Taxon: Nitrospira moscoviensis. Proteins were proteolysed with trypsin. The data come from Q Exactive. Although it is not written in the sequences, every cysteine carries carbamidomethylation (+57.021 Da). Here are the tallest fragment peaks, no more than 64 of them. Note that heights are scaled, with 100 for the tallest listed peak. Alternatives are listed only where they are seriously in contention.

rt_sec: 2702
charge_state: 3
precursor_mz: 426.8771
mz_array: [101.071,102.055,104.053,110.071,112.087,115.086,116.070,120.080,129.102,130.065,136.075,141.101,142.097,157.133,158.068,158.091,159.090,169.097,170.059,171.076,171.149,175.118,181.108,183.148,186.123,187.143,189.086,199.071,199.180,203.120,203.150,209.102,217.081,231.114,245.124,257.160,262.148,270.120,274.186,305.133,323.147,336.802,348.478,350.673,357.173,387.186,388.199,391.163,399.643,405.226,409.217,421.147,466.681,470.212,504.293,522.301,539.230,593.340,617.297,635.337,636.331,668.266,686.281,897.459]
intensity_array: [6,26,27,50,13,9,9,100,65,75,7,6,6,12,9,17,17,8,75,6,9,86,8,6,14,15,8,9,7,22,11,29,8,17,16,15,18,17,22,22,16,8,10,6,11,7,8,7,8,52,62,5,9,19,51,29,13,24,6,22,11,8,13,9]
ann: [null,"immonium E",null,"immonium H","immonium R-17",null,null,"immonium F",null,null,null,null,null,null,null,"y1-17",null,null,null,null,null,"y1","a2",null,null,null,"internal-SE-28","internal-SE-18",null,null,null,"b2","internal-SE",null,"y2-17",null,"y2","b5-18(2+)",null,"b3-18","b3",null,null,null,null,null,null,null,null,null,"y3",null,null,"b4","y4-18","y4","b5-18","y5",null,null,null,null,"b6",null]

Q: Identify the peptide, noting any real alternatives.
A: {"HANFSEAIFSR": "near certain"}